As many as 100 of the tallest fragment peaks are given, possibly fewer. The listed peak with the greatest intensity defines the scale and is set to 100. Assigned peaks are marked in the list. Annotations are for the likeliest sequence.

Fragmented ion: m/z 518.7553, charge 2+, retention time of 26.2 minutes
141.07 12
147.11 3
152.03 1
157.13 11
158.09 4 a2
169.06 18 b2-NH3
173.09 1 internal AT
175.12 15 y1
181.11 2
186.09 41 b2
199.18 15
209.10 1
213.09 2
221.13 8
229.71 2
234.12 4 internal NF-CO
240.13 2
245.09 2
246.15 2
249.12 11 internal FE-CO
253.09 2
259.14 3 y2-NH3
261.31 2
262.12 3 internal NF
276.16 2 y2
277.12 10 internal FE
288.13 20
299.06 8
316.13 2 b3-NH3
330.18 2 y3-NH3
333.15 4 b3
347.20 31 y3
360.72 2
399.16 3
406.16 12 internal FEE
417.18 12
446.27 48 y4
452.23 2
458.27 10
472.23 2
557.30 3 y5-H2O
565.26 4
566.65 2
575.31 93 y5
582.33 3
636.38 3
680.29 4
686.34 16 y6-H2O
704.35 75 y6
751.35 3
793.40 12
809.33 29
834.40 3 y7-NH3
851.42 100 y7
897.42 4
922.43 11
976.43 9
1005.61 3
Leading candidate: ANFEEVATR
Probability: 99%
Formula: C44H69N13O16
Theoretical neutral mass: 1035.4985 Da
Error: -2.4 ppm
Explained intensity: 70%
Bonds covered: 7 of 8
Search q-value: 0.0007
From protein: Peptidyl-prolyl cis-trans isomerase Pin1 (PIN1, Q9SL42)
Residues the ladder does not order: A1-N2

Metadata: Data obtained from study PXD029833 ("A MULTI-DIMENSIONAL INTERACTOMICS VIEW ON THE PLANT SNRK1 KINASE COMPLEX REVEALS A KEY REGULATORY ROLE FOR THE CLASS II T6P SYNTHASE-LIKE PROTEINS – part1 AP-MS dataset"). This one is from Arabidopsis thaliana. Digestion enzyme: trypsin.